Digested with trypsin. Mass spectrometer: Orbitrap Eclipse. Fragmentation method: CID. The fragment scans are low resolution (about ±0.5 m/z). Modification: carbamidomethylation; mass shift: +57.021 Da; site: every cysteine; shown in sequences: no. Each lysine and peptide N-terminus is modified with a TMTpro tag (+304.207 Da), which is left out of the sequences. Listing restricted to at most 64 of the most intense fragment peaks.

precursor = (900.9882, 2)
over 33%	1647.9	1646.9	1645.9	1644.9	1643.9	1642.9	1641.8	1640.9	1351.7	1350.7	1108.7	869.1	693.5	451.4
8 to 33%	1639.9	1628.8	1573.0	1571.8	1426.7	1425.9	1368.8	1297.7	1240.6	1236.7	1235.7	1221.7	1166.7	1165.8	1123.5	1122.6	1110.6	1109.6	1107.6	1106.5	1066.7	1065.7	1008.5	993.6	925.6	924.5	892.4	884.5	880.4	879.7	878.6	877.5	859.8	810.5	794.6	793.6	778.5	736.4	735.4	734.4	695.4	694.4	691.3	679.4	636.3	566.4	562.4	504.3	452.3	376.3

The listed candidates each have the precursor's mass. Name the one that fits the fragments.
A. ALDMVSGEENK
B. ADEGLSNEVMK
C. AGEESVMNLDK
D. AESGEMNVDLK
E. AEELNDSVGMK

C; AGEESVMNLDK.

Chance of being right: 99%
Peak assignments: b(10) (1350.7), y(1) (451.4), b(6) (877.5), prec-H2O^2 (892.4), y(4) (793.6), y(2) (566.4), y(1) M+1 (452.3), y(10) (1425.9), y(10) M+1 (1426.7), y(5) (924.5), b(4) (691.3), b(6) M+1 (878.6), b(7) (1008.5), b(9) (1235.7), b(1) (376.3), b(3) (562.4), y(8)-H2O (1221.7), y(4) M+1 (794.6), y(9) (1368.8), y(3) (679.4), b(8) (1122.6), y(5) M+1 (925.6), b(5) (778.5)